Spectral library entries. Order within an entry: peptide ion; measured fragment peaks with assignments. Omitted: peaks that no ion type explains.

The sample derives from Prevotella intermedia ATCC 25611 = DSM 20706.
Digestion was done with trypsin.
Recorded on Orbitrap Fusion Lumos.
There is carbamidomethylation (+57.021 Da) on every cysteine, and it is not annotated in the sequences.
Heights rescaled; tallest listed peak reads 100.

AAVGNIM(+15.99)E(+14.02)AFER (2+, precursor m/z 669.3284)
1. 115.086 [16] a2
2. 120.081 [70] imm(F)
3. 143.081 [46] b2
4. 175.119 [46] y1
5. 228.134 [58] internal-AVG
6. 271.140 [21] internal-VGN
7. 348.155 [38] internal-AFE
8. 396.187 [25] b5-NH3
9. 451.231 [24] y3
10. 463.230 [16] y7(2+)
11. 522.269 [41] y4
12. 665.326 [53] y5
13. 748.365 [55] y6-CH4SO
14. 798.389 [67] b8-H2O
15. 812.361 [100] y6
16. 861.451 [23] y7-CH4SO
17. 925.444 [22] y7
18. 1032.511 [74] y9-CH4SO
19. 1039.488 [16] y8
20. 1096.510 [95] y9
Confidence in the match: fairly high, 90%

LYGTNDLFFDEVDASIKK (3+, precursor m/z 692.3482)
1. 120.081 [98] imm(F)
2. 129.102 [23] y1-H2O
3. 136.076 [92] imm(Y)
4. 147.113 [13] y1
5. 230.077 [10] internal-ND
6. 233.165 [53] internal-LF-CO
7. 249.160 [100] a2
8. 261.160 [36] internal-LF
9. 263.103 [10] internal-FD
10. 275.208 [18] y2
11. 277.155 [18] b2
12. 331.125 [12] internal-TND
13. 343.162 [14] internal-NDL
14. 388.147 [25] internal-GTND
15. 388.292 [6] y3
16. 475.325 [17] y4
17. 546.362 [24] y5
18. 646.284 [8] b6-H2O
19. 661.389 [37] y6
20. 664.294 [10] b6
21. 760.458 [19] y7
22. 820.914 [8] y14(2+)
23. 889.500 [23] y8
24. 891.441 [6] y16-NH3(2+)
25. 899.947 [20] y16(2+)
26. 981.479 [12] y17(2+)
27. 1004.526 [55] y9
28. 1133.585 [6] y10-H2O
29. 1151.594 [85] y10
30. 1298.662 [73] y11
31. 1411.746 [13] y12
Confidence in the match: high, 99%

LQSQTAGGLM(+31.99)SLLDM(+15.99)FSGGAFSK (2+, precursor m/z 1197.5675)
1. 147.113 [8] y1
2. 198.087 [8] internal-QS-H2O
3. 212.102 [9] internal-QT-H2O
4. 216.098 [45] internal-QS
5. 225.124 [12] b2-NH3
6. 230.114 [12] internal-QT
7. 234.145 [45] y2
8. 242.150 [100] b2
9. 273.120 [11] internal-SGGA
10. 299.135 [34] internal-SQT-H2O
11. 311.171 [9] b3-H2O
12. 317.146 [33] internal-SQT
13. 326.146 [14] internal-QSQ-H2O
14. 329.182 [37] b3
15. 344.156 [12] internal-QSQ
16. 381.213 [40] y3
17. 388.185 [10] internal-SQTA
18. 391.163 [13] internal-GGLM(+31.99)
19. 440.215 [9] b4-NH3
20. 452.251 [22] y4
21. 457.240 [9] b4
22. 509.273 [23] y5
23. 540.278 [14] b5-H2O
24. 566.294 [65] y6
25. 653.326 [71] y7
26. 800.395 [51] y8
27. 883.431 [41] y9-CH4SO
28. 947.429 [38] y9
29. 998.458 [55] y10-CH4SO
30. 1062.457 [61] y10
31. 1111.545 [41] y11-CH4SO
32. 1175.541 [55] y11
33. 1224.621 [16] y12-CH4SO
34. 1288.627 [11] y12
35. 1311.655 [23] y13-CH4SO
36. 1375.651 [26] y13
37. 1474.683 [33] y14-CH4SO
38. 1538.691 [23] y14
39. 1587.769 [15] y15-CH4SO
40. 1644.791 [22] y16-CH4SO
41. 1651.771 [10] y15
42. 1701.812 [58] y17-CH4SO
43. 1708.793 [14] y16
44. 1709.794 [19] y16 isotope
45. 1765.812 [52] y17
46. 1772.848 [35] y18-CH4SO
47. 1836.854 [25] y18
48. 1873.892 [15] y19-CH4SO
49. 1874.909 [19] y19-CH4SO isotope
50. 1937.902 [13] y19
Confidence in the match: fairly high, 90%